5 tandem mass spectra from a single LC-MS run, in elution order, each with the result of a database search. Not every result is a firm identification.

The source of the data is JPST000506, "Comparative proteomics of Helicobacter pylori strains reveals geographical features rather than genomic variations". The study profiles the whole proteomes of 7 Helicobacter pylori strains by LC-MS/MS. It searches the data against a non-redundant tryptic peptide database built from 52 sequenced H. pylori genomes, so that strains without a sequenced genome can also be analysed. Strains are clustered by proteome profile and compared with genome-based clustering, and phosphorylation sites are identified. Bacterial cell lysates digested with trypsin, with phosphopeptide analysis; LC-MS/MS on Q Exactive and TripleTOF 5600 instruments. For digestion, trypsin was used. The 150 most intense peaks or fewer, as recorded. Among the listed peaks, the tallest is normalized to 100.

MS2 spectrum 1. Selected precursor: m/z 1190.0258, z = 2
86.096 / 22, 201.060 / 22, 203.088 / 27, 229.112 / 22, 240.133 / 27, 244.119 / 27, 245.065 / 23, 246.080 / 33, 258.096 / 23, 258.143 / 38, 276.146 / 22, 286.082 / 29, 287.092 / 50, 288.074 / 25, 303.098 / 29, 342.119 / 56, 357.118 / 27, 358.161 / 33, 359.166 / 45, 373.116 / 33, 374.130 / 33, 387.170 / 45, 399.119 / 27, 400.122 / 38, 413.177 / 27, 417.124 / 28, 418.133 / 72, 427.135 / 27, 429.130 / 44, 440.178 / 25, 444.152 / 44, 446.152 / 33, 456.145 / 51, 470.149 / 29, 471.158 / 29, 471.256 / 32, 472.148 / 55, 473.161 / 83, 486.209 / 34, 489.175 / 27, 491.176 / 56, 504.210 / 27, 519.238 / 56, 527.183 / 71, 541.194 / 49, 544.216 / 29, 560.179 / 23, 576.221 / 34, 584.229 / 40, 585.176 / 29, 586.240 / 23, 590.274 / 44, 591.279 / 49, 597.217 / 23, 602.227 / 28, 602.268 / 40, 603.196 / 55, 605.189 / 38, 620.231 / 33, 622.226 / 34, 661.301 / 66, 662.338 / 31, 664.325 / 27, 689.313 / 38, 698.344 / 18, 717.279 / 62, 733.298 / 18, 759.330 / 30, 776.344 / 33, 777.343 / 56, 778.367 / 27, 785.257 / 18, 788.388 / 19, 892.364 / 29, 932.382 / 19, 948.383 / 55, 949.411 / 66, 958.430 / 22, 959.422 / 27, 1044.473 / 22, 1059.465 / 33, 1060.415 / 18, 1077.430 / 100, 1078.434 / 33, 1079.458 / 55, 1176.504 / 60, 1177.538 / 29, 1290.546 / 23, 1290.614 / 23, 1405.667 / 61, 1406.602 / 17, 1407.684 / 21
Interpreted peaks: 1077.430 y10, 418.133 b4, 661.301 y6, 1176.504 y11, 519.238 y4, 948.383 y9, 603.196 b6-NH3, 590.274 y5, 400.122 b4-H2O, 258.143 y2-H2O, 776.344 y7, 358.161 internal LED, 1078.434 y10+i, 286.082 b3-H2O, 417.124 internal EGN(+0.98)D, 86.096 imm L/I, 733.298 b7, 1060.415 y10-NH3
Peptide: MDGNMAILEDIVEGN(+0.98)DAANEEK
Match probability: 80%
Alternative assignments: MDGNAMILEDIVEGN(+0.98)DAANEEK (5%)
These differ by one swap of neighbours.

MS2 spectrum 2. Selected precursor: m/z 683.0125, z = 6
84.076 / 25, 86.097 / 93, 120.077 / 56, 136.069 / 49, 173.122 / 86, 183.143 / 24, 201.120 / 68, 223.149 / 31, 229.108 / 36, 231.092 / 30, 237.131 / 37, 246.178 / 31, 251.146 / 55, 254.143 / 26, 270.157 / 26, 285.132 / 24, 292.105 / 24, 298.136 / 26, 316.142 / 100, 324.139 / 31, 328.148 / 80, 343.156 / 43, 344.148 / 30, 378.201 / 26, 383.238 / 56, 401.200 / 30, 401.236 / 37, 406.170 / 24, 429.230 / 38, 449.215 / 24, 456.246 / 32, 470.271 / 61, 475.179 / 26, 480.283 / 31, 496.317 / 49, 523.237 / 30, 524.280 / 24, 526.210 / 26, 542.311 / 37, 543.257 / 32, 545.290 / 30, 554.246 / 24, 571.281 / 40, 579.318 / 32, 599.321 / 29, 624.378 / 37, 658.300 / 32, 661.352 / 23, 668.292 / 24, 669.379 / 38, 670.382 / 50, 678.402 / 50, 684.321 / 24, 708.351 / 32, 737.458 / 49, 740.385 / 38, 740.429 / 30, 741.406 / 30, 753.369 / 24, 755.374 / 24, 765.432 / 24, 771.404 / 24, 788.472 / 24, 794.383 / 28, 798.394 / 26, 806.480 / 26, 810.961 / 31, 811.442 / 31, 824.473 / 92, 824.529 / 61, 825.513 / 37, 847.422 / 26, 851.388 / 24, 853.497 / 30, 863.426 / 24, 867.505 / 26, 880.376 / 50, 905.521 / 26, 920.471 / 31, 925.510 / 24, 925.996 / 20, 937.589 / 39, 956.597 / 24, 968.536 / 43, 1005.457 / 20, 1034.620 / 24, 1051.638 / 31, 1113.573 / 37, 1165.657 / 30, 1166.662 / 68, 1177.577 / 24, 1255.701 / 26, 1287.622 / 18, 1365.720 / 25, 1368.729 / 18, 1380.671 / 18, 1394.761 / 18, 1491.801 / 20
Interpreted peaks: 86.097 imm L/I, 470.271 y4, 383.238 y3, 670.382 y6+i, 669.379 y6, 1113.573 y10-NH3, 708.351 b5, 246.178 y2, 545.290 b4, 853.497 y8, 524.280 y14^3
Peptide: FFLHYGDM(+15.99)TDSSNLIHLIATTKPTEIYNLAAQSHVK at M+1
Match probability: 35%
Alternative assignments: FFLHYGDM(+15.99)TDSSN(+0.98)LIHLIATTKPTEIYNLAAQSHVK (15%); FFLHYGDM(+15.99)TDSSNLIHLIATTKPTEIYN(+0.98)LAAQSHVK (10%); anything else (40%)
A deamidated peptide is hard to tell from a heavier isotope of the unmodified one.

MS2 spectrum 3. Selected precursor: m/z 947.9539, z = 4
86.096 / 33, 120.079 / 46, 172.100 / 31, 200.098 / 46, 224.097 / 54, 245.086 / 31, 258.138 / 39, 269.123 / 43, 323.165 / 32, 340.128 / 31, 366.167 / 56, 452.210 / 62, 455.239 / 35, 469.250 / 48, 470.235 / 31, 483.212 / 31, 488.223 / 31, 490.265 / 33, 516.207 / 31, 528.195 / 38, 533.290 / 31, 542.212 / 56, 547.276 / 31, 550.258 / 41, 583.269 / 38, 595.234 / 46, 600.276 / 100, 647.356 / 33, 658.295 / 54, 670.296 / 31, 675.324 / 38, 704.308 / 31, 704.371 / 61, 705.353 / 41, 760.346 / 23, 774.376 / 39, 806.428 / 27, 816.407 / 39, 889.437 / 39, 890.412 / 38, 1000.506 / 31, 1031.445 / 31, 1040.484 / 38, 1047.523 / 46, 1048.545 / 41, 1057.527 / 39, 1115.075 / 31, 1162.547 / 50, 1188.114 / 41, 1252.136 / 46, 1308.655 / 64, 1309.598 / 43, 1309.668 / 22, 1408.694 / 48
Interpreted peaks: 704.371 y7, 658.295 b7-NH3, 1162.547 y12, 469.250 b5-H2O, 1408.694 y14, 1047.523 y11, 120.079 imm F, 1252.136 y25^2, 269.123 b3-H2O, 1309.598 y13, 1188.114 y23^2, 889.437 y9, 675.324 b7, 647.356 y6, 86.096 imm L/I, 533.290 y5, 470.235 b5-NH3, 1000.506 y20^2
Peptide: QASVTMGPSGNGGAAGAFLDAALAQHVFN(+0.98)SANAGNDLSAK
Match probability: 85%
Alternative assignments: anything else (15%)

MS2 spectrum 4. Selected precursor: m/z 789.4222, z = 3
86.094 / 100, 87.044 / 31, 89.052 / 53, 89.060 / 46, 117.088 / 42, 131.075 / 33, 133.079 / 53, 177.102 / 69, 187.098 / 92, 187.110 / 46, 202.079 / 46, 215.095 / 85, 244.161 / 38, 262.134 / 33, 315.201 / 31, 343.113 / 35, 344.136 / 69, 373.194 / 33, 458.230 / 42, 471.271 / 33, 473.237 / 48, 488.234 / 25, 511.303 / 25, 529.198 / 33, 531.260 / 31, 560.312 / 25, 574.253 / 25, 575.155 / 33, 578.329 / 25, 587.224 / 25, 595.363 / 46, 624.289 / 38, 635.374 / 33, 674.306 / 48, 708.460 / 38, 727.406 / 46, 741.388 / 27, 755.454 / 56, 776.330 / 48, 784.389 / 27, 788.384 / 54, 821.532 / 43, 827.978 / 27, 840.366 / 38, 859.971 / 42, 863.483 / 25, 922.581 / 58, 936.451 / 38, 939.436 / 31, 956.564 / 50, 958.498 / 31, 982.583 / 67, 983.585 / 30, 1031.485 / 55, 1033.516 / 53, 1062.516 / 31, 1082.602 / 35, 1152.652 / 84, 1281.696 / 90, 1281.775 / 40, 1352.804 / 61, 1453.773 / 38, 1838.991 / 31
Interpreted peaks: 86.094 imm L/I, 1281.696 y10, 1152.652 y9, 922.581 y7, 187.110 a2, 595.363 y4, 727.406 y12^2, 821.532 y6, 708.460 y5, 1453.773 y12, 1838.991 y16, 578.329 y4-NH3
Peptide: DVEIAAINSTAETETLLH(+57.02)LIR
Match probability: 35%
Alternative assignments: anything else (65%)

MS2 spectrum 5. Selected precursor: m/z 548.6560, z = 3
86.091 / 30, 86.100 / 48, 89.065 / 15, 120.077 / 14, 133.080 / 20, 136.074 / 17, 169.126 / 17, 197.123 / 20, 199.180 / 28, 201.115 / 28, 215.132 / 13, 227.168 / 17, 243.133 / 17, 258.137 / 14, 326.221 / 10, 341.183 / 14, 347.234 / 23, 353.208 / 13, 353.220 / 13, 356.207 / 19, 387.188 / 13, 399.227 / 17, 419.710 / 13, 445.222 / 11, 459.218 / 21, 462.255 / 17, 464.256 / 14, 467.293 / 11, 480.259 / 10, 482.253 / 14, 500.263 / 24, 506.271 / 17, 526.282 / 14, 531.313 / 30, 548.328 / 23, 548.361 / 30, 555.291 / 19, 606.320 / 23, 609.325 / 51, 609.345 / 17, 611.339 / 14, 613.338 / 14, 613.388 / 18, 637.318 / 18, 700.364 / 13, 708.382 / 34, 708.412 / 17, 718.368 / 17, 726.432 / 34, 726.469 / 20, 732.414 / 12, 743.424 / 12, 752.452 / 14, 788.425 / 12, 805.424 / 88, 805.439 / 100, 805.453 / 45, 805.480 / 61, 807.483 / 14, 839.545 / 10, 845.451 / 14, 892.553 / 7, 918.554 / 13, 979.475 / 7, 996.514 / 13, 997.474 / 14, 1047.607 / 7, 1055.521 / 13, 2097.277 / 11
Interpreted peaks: 805.439 y7, 609.325 y5, 726.432 b7, 708.382 y6, 199.180 a2, 347.234 y3, 459.218 internal PVFN(+0.98), 462.255 y4, 708.412 b7-H2O, 387.188 internal GSLE, 918.554 b9-H2O, 788.425 y7-NH3, 445.222 y4-NH3
Peptide: LIIGSLEIPVFN(+0.98)SIK
Match probability: 80%
Alternative assignments: anything else (20%)